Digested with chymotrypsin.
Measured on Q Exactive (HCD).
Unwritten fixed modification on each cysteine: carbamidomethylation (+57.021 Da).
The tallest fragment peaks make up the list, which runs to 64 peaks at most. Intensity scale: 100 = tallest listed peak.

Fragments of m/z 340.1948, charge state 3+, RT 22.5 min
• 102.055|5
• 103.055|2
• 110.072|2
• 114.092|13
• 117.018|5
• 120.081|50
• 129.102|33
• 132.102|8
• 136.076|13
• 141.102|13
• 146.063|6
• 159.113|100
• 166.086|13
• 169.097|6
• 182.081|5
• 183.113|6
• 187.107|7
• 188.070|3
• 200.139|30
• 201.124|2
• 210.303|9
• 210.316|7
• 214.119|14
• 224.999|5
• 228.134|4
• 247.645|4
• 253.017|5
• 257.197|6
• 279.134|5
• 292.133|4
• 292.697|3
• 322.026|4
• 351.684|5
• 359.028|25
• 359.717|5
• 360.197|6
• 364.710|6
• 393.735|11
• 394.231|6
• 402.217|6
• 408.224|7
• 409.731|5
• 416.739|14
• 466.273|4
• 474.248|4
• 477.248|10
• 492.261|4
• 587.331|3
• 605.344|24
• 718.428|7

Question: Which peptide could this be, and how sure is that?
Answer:
#1 SVNIKKGCL	confident

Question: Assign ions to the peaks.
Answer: a2 (159.11), y5 (605.34), y7 2+ (416.74), y1-H2O (114.09), y4 (477.25), y1 (132.10), b2 (187.11), y6 (718.43), y7-NH3 2+ (408.22), b2-H2O (169.10), y6 2+ (359.72), int. KKGC (474.25), y8 2+ (466.27), y2 (292.13)

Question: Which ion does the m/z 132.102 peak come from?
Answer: Ion: y1. m/z: 132.102. Corresponds to the last residue (L), charge 1+.